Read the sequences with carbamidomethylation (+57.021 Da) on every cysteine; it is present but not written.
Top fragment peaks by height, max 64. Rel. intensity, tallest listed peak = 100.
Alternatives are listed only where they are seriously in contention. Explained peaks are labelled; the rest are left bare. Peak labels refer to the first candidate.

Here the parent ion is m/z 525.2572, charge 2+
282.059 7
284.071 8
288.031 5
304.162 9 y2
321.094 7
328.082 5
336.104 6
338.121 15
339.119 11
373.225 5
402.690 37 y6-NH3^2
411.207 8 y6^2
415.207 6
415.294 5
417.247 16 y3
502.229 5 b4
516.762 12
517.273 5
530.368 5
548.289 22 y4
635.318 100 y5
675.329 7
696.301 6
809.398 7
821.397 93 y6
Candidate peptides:
1. DLWSMLER (very strong)
Elemental formula: C46H72N12O14S | Calculated mass: 1048.5012 Da | Bonds covered: 5 of 7 | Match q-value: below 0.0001 | From protein: Novel STAND NTPase 3 domain-containing protein (MXAN_1907, Q1DB21) | Measured neutral mass: 1048.500 Da | Order not fixed by the main ion series: D1-L2, E7-R8

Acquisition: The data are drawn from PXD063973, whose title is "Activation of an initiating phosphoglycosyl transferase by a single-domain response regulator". The sample was prepared from Myxococcus xanthus DK 1622. Experimental condition: strain: DK1622 background; material: cells. Proteins were proteolysed with trypsin. Peptides were fragmented with HCD and the spectra were recorded on Orbitrap Exploris 480.